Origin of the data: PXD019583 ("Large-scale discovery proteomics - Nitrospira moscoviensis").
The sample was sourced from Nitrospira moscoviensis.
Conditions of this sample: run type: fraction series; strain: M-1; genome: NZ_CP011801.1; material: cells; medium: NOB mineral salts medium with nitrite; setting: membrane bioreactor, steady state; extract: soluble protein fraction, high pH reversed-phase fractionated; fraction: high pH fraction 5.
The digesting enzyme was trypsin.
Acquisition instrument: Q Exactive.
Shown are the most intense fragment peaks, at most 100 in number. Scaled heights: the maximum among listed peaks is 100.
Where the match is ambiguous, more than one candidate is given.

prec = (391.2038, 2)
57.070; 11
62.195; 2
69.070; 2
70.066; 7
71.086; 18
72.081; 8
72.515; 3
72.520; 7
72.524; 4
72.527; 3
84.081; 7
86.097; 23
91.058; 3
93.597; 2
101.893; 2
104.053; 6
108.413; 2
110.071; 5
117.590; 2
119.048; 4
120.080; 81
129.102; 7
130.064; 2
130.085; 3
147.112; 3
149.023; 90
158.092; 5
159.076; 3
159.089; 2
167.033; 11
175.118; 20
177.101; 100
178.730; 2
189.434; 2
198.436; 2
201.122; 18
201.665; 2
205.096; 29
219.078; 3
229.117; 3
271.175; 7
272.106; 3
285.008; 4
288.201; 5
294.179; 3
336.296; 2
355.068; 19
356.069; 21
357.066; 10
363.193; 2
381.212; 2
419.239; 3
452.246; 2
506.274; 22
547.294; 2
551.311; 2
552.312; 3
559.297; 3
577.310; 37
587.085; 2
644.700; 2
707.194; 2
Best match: GFASMLR
Match probability: 99%
Not ruled out: none close
PTMs: none; Elemental formula: C34H56N10O9S; Mass error: -2.8 ppm; Backbone bonds with an ion: 5 of 6; Organism: Nitrospira moscoviensis; Precursor neutral mass: 780.393 Da
Ion assignments:
86.097  Imm-L/I
104.053  Imm-M
120.080  Imm-F
158.092  y1-NH3
159.076  internal AS
175.118  y1
177.101  a2
205.096  b2
219.078  internal SM
271.175  y2-NH3
288.201  y2
419.239  y3
506.274  y4
559.297  y5-H2O
577.310  y5